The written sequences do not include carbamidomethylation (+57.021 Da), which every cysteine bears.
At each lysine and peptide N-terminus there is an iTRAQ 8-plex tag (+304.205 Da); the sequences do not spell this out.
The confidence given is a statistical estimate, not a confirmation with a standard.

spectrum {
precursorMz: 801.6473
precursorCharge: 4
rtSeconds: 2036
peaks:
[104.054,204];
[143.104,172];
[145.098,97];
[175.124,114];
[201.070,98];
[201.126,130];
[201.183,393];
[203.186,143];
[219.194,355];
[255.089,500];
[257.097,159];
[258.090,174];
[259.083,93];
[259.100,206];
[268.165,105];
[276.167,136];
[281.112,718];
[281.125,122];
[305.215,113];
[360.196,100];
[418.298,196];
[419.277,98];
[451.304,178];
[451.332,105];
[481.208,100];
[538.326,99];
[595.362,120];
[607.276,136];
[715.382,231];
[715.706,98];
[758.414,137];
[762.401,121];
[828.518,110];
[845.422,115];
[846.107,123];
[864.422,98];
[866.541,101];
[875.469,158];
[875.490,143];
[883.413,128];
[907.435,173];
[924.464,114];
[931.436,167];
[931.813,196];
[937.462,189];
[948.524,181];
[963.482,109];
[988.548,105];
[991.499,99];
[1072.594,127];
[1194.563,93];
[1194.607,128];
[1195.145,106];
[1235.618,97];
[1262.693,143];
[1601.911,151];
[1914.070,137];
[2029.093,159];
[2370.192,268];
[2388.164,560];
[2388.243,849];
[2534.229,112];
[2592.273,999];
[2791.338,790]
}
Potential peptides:
1. KEEKVEEEDDEDFGMSLFD (secure, 99%)
Formula: C118[13C]21H215N30[15N]3O50S | Calculated monoisotopic mass: 3202.5632 Da | Mass error: -1.0 ppm | Species: Arachis hypogaea | Neutral mass: 3202.560 Da | Order not fixed by the main ion series: K1-E2, E3-E6, F13-G14, M15-S16, F18-D19
Peak annotations: 104.054 is imm(M); 281.112 is y2; 715.382 is b10³⁺; 758.414 is b11³⁺; 828.518 is b6²⁺; 866.541 is b2; 937.462 is b16³⁺; 1072.594 is b10²⁺; 1194.607 is b12²⁺; 1914.070 is b8; 2029.093 is b9; 2370.192 is b12-H2O; 2388.243 is b12; 2592.273 is b14

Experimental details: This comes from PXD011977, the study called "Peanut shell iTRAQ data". In terms of species, the sample is from Arachis hypogaea. Sample conditions: run type: fraction series; material: shell; extract: high-pH reversed-phase peptide fraction; itraq channels: mixed treatment conditions. Protease for the digest: trypsin. MS instrument: TripleTOF 5600.